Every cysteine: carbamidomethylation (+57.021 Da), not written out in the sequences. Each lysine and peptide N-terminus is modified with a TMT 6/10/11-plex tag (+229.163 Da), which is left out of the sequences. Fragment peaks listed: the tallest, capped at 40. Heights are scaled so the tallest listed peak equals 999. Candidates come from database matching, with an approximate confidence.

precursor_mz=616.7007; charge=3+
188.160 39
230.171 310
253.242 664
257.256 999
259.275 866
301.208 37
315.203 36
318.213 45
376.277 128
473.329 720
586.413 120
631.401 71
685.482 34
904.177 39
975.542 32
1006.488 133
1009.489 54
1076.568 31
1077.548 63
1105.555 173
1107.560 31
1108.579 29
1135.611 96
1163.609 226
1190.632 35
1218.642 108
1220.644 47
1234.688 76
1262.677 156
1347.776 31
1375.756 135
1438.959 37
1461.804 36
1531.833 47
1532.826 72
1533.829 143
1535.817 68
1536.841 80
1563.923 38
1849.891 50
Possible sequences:
1. AKSECEVLPK	99%
PTMs: only the fixed ones; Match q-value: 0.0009; From protein: P-type domain-containing protein (MGAL_10B015220, A0A8B6D9K2); Location: 64-73; Observed mass: 1847.080 Da
Peak assignments: intact tag at 230.171; b1 at 301.208; y1 at 376.277; y2 at 473.329; y3 at 586.413; y4 at 685.482; b6 at 1163.609; y8 at 1190.632; a7 at 1234.688; b7 at 1262.677; a8 at 1347.776; b8 at 1375.756

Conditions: The sample material stems from Mytilus galloprovincialis. Conditions of this sample: run type: fraction series; material: gills; mixed conditions: control, solvent control (acetone) and TDCPP 10 µg/L at 7 and 28 days; extract: high pH reversed-phase peptide fraction; fraction: fraction 5. Proteolytic enzyme: trypsin. Which instrument? LTQ Orbitrap Elite.